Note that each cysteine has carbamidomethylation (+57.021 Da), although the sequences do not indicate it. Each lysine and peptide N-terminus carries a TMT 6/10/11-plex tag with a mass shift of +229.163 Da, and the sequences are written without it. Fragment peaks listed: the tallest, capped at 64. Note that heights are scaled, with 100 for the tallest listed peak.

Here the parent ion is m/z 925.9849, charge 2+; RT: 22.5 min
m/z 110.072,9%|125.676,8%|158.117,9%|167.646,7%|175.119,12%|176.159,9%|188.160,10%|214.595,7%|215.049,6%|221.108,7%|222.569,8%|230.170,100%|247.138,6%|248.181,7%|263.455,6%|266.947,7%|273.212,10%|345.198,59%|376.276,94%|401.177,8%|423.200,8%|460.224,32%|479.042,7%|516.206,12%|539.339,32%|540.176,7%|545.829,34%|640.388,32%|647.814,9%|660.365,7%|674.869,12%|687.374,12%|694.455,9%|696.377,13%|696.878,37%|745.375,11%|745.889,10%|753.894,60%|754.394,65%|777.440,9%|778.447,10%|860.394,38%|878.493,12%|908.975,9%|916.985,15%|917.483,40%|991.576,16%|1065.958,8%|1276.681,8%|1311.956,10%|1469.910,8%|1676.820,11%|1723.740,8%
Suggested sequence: DDREDITHTYK
Estimated confidence: 99%
Calculated monoisotopic mass: 1849.9576 Da
Explained intensity: 64%
Bond coverage: 9 of 10
Protein match: Protein-glutamine gamma-glutamyltransferase 2 (Tgm2, P21981)
Organism: Mus musculus
Matched peaks: [(110.07, "imm. H"), (230.17, "intact tag"), (345.20, "b1"), (376.28, "y1"), (401.18, "internal DRE"), (460.22, "b2"), (516.21, "internal DRED"), (539.34, "y2"), (640.39, "y3"), (647.81, "b9-H2O++"), (687.37, "y9-H2O++"), (696.38, "y9++"), (745.38, "b4"), (753.89, "y10++"), (754.39, "y10++ isotope"), (777.44, "y4"), (860.39, "b5"), (878.49, "y5"), (916.99, "prec-H2O++"), (991.58, "y6")]

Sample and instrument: Biological source: Mus musculus. The sample: strain: C57BL/6 background; material: tibialis anterior muscle; health: mixed: healthy and Duchenne muscular dystrophy models; time: 80 weeks of age; multiplexed genotypes: wild type, mdx, mdx52 (3 mice each); fraction: IEF fraction 54. The digestion used trypsin. MS/MS on Q Exactive, fragmentation by HCD.